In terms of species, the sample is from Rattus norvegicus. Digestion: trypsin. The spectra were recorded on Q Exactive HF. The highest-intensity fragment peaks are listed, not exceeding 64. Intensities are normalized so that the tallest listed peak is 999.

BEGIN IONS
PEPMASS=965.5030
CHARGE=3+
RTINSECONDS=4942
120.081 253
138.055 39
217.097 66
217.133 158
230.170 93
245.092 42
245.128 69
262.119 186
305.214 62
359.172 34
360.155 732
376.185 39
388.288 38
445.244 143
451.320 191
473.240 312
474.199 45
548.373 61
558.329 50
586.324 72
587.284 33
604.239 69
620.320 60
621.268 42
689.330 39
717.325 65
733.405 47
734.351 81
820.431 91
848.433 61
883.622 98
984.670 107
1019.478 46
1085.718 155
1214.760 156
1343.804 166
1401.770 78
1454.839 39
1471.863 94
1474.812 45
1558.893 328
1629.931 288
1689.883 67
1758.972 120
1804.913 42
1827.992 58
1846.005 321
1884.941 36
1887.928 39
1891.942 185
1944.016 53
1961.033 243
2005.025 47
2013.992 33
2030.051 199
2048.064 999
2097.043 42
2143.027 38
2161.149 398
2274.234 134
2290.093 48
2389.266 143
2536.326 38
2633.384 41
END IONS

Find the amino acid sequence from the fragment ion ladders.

The precursor's neutral mass is 2893.487 Da, given m/z 965.5030 and charge 3+.

The y-ion series, read from the C-terminus, with a start of 19.018 (water plus a proton):
y1 451.320: +432.302 = K(+304.21)
y2 883.622: +432.302 = K(+304.21)
y3 984.670: +101.048 = T
y4 1085.718: +101.048 = T
y5 1214.760: +129.042 = E
y6 1343.804: +129.044 = E
y7 1471.863: +128.059 = Q
y8 1558.893: +87.030 = S
y9 1629.931: +71.038 = A
y10 1758.972: +129.041 = E
y11 1846.005: +87.033 = S
y12 1961.033: +115.028 = D
y13 2048.064: +87.031 = S
y14 2161.149: +113.085 = L/I
y15 2274.234: +113.085 = L/I
y16 2389.266: +115.032 = D
y17 2536.326: +147.060 = F
y18 2633.384: +97.058 = P
Subtracting the last y ion from MH+: 261.11 = possibly F + N (order not shown)

b ladder, starting at 1.007 for a proton, read from the N-terminus:
b2 262.119: +261.112 = possibly F + N (order not shown)
b3 359.172: +97.053 = P
b5 621.268: +262.096 = possibly D + F, or M + M (order not shown)
b6 734.351: +113.083 = L/I

Combined: [261.112]PFDLLSDSEASQEETTK[TMTpro]K[TMTpro]. These steps give only the mass of each gap. Mass does not tell L from I, so L stands for either.

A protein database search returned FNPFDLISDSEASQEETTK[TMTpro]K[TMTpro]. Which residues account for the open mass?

261.112 = FN (calculated 261.111)
Whole peptide: calculated 2893.484 Da, measured 2893.487.

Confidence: 99%
Labelled peaks: immonium F (120.081), internal PF-CO (217.133), b2-NH3 (245.092), internal PF (245.128), b2 (262.119), cleaved tag (305.214), b3 (359.172), internal PFD (360.155), internal FDL (376.185), y1 (451.320), internal PFDL (473.240), internal NPFD (474.199), internal PFDLI (586.324), b5-NH3 (604.239), b5 (621.268), b6-NH3 (717.325), b6 (734.351), y2 (883.622), y3 (984.670), y4 (1085.718), y5 (1214.760), y6 (1343.804), y7-NH3 (1454.839), y7 (1471.863), y8 (1558.893), y9 (1629.931), y10 (1758.972), y11-H2O (1827.992), y11 (1846.005), y12-NH3 (1944.016), y12 (1961.033), y13-H2O (2030.051), y13 (2048.064), y14 (2161.149), y15 (2274.234), y16 (2389.266), y17 (2536.326), y18 (2633.384)